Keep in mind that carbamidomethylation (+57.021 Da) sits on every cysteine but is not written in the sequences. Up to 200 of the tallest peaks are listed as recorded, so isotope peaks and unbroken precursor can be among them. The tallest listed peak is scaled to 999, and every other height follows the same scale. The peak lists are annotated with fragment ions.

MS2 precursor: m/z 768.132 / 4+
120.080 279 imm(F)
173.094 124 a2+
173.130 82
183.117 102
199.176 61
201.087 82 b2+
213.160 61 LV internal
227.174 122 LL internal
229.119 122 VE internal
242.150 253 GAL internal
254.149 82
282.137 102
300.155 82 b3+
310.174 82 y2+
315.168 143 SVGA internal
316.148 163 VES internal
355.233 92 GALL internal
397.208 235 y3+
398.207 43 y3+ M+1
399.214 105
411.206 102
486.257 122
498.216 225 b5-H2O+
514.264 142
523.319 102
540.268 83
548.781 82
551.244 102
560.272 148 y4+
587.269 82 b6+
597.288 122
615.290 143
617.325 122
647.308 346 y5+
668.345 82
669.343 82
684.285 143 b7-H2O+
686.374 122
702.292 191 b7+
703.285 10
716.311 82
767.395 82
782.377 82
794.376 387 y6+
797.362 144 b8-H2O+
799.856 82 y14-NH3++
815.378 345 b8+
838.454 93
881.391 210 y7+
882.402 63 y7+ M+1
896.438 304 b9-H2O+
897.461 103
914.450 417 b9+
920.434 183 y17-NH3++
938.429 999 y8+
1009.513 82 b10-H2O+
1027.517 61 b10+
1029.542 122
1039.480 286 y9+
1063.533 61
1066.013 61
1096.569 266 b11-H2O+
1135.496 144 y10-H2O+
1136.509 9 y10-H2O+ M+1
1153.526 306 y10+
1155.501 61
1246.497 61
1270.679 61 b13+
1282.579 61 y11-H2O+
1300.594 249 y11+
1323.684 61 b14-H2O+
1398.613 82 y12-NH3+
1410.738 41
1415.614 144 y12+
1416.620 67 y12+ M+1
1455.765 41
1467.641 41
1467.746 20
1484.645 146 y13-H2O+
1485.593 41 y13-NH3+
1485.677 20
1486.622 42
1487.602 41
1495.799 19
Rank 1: EAVESADLVLSVGALLSDFNTGSFSYSYK
Match confidence: firm
Mods: none
Formula: C138H209N31O48
Matched intensity: 73%
Bond coverage: 19 of 28
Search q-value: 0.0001

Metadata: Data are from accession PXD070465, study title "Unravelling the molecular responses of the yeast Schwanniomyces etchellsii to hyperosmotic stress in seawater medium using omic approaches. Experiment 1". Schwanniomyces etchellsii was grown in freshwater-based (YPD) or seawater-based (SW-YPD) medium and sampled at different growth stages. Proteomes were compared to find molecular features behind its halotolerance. Sample details: organism: Schwanniomyces etchellsii; strain: CECT 11406; material: yeast cells. The sample was digested using trypsin. MS used: TripleTOF 6600+.